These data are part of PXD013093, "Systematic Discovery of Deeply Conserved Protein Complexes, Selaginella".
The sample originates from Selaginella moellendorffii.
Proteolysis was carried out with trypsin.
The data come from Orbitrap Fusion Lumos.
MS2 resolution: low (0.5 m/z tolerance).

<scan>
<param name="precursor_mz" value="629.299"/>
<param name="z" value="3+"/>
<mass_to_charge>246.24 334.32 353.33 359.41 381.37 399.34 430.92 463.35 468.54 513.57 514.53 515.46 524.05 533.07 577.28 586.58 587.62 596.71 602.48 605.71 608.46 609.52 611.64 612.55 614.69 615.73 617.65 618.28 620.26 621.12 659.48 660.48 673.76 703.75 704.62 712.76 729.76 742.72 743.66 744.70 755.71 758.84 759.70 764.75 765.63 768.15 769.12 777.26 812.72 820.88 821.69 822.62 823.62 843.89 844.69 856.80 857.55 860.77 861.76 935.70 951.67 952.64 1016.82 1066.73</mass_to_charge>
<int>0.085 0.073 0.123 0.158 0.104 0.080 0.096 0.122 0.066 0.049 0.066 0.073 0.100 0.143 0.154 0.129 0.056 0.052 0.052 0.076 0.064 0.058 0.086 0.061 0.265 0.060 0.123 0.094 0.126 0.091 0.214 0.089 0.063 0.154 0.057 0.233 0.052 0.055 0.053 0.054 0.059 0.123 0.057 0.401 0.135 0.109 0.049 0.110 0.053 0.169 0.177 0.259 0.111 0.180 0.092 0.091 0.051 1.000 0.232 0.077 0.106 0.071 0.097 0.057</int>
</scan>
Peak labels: y2 (246.24); y3 (359.41); y5 (586.58); y8 (935.70); y8²⁺ (468.54); y9²⁺ (533.07); y10²⁺ (614.69); y12²⁺ (712.76); y13²⁺ (777.26); b2 (334.32); b3 (463.35); b5 (659.48); b6 (822.62); b7 (951.67); b8 (1066.73); b9²⁺ (577.28); b12²⁺ (764.75); b14²⁺ (856.80); y9-H2O²⁺ (524.05); y13-H2O²⁺ (768.15); y5+i (587.62); b5+i (660.48); b6+i (823.62); b7+i (952.64)
Suggested sequence: FWEPVYEDSM(+15.99)NLIAR
Match confidence: firm
Chemical formula: C86H124N20O26S; Calculated mass: 1884.8716 Da; Intensity explained: 42%; Backbone bonds with an ion: 11 of 14; Residues whose order the peaks leave open: F1-W2, P4-V5, N11-L12